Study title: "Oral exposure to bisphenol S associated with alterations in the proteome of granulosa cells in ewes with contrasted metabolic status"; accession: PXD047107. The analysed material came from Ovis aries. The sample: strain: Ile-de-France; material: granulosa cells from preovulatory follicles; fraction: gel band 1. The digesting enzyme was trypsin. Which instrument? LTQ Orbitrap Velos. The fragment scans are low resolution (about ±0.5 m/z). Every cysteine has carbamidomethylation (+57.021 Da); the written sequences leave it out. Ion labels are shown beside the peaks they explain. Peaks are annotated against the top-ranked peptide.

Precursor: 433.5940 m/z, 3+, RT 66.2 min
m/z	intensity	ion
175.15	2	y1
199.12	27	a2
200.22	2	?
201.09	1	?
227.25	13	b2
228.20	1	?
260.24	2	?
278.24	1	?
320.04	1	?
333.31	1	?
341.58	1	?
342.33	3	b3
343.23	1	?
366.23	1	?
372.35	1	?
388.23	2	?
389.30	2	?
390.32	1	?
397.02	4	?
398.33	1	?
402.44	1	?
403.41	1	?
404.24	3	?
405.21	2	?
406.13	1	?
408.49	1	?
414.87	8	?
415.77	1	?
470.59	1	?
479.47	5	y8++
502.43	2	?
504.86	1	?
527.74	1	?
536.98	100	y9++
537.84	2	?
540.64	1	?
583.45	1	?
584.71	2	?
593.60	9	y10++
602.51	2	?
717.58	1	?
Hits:
#1 LLN[Deamidated]KLADLIER (fairly high)
Mods: deamidation on N3 | Monoisotopic mass: 1297.7606 Da | Precursor mass error: -0.3 ppm | Cleavages seen: 4 of 10 | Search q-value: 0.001 | Species: Ovis aries | Observed mass: 1297.760 Da | Order not fixed by the main ion series: K4-E10